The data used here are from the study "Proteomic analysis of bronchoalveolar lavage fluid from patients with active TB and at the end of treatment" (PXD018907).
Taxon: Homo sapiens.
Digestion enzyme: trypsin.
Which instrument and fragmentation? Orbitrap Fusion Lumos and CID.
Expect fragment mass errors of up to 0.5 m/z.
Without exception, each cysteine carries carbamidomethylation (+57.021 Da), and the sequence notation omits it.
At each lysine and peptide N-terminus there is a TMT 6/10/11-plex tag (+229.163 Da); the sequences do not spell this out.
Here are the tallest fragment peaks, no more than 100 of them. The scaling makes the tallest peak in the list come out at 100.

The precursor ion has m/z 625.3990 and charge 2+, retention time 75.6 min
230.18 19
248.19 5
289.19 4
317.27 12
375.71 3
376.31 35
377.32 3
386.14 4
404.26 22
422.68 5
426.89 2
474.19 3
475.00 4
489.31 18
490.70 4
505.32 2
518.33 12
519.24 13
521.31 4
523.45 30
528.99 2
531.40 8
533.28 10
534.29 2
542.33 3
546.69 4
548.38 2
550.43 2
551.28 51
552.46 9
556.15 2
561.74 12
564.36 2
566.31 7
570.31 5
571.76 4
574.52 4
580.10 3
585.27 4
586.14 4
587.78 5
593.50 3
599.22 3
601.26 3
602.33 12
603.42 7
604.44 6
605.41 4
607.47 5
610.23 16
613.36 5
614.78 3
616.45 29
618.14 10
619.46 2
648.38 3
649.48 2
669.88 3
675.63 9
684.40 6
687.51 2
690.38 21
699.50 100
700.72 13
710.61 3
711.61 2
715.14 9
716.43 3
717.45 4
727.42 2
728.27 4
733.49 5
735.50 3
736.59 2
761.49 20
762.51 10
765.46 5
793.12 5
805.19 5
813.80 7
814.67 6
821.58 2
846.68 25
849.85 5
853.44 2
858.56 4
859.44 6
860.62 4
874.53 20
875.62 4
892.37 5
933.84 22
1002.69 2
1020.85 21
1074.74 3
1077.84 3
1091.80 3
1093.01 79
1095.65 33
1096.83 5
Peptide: SSFPLLK [high]
Molecular formula: C54[13C]8H102N10[15N]2O14; Calculated monoisotopic mass: 1248.7848 Da; Precursor error: -1.0 ppm; Explained intensity: 44%; Cleavages seen: 6 of 6; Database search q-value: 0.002; Neutral mass: 1248.783 Da; Stretches of unproven order: none
Annotated peaks: a1 = 289.19; b1 = 317.27; y1 or a2 = 376.31; b2 = 404.26; y2 = 489.31; a3 = 523.45; b3-18 = 533.28; b3-18 M+1 = 534.29; b3 = 551.28; b3 M+1 = 552.46; y3 = 602.33; p-18^2 = 616.45; b4 = 648.38; y4 = 699.50; a5 = 733.49; b5 = 761.49; b5 M+1 = 762.51; y5 = 846.68; b6 = 874.53; b6 M+1 = 875.62